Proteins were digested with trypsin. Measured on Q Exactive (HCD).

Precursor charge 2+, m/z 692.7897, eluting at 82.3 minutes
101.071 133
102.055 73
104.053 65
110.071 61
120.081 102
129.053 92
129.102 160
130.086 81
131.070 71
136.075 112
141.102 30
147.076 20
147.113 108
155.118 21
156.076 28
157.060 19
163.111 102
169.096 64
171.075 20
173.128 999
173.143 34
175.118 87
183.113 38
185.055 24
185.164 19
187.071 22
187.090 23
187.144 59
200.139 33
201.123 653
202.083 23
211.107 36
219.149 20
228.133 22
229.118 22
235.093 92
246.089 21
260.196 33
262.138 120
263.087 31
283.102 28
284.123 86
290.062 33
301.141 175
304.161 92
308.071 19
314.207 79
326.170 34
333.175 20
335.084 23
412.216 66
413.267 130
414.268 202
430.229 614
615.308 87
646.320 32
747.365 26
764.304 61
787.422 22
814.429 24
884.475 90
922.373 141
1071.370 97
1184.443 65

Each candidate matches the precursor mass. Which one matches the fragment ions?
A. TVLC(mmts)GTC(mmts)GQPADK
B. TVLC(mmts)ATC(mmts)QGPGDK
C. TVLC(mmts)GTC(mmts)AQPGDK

TVLC(mmts)GTC(mmts)GQPADK (A). Series b and y, matched ions: 11 for A, 7 for B and 9 for C.

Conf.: almost certain, 99%
Explained peaks: y_1 at 147.113, y_2 at 262.138, y_3 at 333.175, y_4 at 430.229, y_6 at 615.308, y_7 at 764.304, y_9 at 922.373, y_10 at 1071.370, y_11 at 1184.443, b_2 at 201.123, b_3 at 314.207, y_1-H2O at 129.102, y_1-NH3 at 130.086, y_4-H2O at 412.216, b_2-H2O at 183.113, a_2 at 173.128, int(PA-CO) at 141.102, int(PA) at 169.096, int(AD) at 187.071, int(LC(mmts)-CO) at 235.093, int(LC(mmts)) at 263.087, int(PAD) at 284.123, int(C(mmts)GT-H2O) at 290.062, int(C(mmts)GT) at 308.071, int(C(mmts)GQ) at 335.084, imm. Q at 101.071